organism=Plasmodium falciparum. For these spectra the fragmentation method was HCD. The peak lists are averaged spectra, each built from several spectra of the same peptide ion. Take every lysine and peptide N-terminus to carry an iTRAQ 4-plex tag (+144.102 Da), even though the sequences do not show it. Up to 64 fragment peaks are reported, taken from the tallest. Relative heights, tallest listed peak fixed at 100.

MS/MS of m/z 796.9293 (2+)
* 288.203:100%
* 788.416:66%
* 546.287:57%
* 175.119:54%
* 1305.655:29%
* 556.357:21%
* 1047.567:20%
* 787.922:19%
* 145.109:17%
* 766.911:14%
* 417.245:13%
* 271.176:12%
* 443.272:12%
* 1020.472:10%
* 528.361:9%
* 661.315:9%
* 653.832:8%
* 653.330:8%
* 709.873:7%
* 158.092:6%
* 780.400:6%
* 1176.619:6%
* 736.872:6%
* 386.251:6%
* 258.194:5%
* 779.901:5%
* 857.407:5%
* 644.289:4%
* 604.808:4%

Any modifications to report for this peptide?
No modification to report.

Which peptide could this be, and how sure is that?
LQGIYGRDEEIR
Posterior probability: 99%
Competing matches: none in contention

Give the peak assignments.
intact tag = 145.109, y1-NH3 = 158.092, y1 = 175.119, b1 = 258.194, y2-NH3 = 271.176, y2 = 288.203, b2 = 386.251, y3 = 417.245, b3 = 443.272, a4 = 528.361, y4 = 546.287, b4 = 556.357, y5-NH3 = 644.289, b10^2 = 653.330, b10^2 isotope = 653.832, y5 = 661.315, b11^2 = 709.873, prec-H2O^2 = 787.922, prec-NH3^2 = 788.416, y7-NH3 = 857.407, y8-NH3 = 1020.472, b8 = 1047.567, b9 = 1176.619, b10 = 1305.655

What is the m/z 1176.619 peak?
m/z 1176.619 is due to b9, that is, the first 9 residues (LQGIYGRDE), charge 1+.

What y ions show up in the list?
y1, y2, y3, y4 and y5.

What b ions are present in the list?
b1, b2, b3, b4, b8, b9, b10 and b11.